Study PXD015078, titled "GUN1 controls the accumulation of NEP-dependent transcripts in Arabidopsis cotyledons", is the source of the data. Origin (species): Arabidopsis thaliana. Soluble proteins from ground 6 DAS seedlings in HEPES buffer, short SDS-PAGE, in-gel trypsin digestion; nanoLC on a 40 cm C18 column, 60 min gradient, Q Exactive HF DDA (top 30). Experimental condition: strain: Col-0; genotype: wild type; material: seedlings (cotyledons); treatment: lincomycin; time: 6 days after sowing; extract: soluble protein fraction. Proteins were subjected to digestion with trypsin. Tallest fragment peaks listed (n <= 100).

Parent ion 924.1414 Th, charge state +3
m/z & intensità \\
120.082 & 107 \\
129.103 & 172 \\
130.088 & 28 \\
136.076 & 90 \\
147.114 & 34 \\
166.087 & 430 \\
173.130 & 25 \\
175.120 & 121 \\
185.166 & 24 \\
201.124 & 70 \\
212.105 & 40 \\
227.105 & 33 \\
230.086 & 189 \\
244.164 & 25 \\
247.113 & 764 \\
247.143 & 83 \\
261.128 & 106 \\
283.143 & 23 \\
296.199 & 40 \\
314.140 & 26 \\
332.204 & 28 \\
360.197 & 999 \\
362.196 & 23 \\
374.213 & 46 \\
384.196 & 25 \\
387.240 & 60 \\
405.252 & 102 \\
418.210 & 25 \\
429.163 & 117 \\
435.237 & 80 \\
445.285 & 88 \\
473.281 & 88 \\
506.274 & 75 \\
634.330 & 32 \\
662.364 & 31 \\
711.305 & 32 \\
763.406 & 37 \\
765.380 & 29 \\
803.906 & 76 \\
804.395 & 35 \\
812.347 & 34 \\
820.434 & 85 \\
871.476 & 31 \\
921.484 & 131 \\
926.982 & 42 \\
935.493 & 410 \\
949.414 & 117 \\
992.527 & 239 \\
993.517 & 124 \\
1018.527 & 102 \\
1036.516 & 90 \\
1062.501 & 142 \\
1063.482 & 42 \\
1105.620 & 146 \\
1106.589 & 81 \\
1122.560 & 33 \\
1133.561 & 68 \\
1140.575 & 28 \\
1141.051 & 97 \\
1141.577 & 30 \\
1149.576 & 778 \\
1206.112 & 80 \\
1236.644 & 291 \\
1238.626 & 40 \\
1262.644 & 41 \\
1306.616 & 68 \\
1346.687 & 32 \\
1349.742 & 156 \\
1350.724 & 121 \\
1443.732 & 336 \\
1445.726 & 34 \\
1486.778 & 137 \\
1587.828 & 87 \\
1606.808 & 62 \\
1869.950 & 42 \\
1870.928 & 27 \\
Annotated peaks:
136.076 → imm(Y)
175.120 → y1
212.105 → int. PN
227.105 → int. PE
247.113 → b2
261.128 → int. M[Oxidation]L
283.143 → int. PNA
296.199 → b3-CH4SO
332.204 → a3
360.197 → b3
374.213 → int. M[Oxidation]LL
418.210 → y3-NH3
429.163 → int. PESD
435.237 → y3
445.285 → a4
473.281 → b4
506.274 → y4
634.330 → int. PNATHI
662.364 → y6
763.406 → y7
820.434 → y8
921.484 → y9
926.982 → y18-NH3 2+
935.493 → y18 2+
992.527 → y10
1036.516 → y20 2+
1105.620 → y11
1140.575 → y22-H2O 2+
1141.051 → y22-NH3 2+
1149.576 → y22 2+
1206.112 → y23 2+
1236.644 → y12
1262.644 → y24 2+
1349.742 → y13
1486.778 → y14
1587.828 → y15
1869.950 → y18
First choice: VM[Oxidation]LLPESDPNATHIMIATGTGVAPYR (confidence 0.99)
Mods: oxidation on M2
Molecular formula: C121H196N32O38S2
Calculated monoisotopic mass: 2769.3830 Da
Precursor error: +7.0 ppm
Intensity explained: 65%
Precursor neutral mass: 2769.402 Da
Order taken from the database: V1-M2, P5-E6, S7-D8, P9-A11, G21-V22, P24-Y25